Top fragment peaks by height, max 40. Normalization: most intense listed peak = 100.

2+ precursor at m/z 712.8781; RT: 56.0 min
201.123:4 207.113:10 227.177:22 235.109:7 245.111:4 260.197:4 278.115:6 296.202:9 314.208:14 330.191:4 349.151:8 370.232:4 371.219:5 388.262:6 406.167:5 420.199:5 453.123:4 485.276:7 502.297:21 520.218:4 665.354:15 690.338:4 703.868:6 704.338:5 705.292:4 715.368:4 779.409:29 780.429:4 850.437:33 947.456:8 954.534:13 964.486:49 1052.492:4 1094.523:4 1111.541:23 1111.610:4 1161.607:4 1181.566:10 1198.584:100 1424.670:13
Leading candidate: LISFNANYNQLK (very strong)
PTMs: none | Calculated monoisotopic mass: 1423.7460 Da | Mass error: -3.0 ppm | Matched intensity: 81% | Bond coverage: 9 of 11 | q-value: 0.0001 | From protein: Mimecan (ognb, A0A060YRB5) | Residues: 162-173 | Protein's organism: Oncorhynchus mykiss | Observed mass: 1423.742 Da | Order not shown by the fragments: L11-K12
Fragment assignments: internal IS (201.123), internal SF-CO (207.113), b2 (227.177), internal SF (235.109), y2 (260.197), internal NY (278.115), b3-H2O (296.202), b3 (314.208), internal SFN (349.151), y3 (388.262), y4-NH3 (485.276), y4 (502.297), internal NYNQ (520.218), y5 (665.354), precursor-H2O(2+) (703.868), y6 (779.409), y7 (850.437), y8-NH3 (947.456), y8 (964.486), y9-NH3 (1094.523), y9 (1111.541), y10-NH3 (1181.566), y10 (1198.584)

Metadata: The sample originates from Oncorhynchus mykiss. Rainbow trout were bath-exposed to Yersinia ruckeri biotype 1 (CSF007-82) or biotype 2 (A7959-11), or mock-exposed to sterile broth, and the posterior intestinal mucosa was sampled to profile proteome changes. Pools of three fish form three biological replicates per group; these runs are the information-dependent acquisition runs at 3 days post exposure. Cleaved with trypsin. The instrument used was TripleTOF 5600.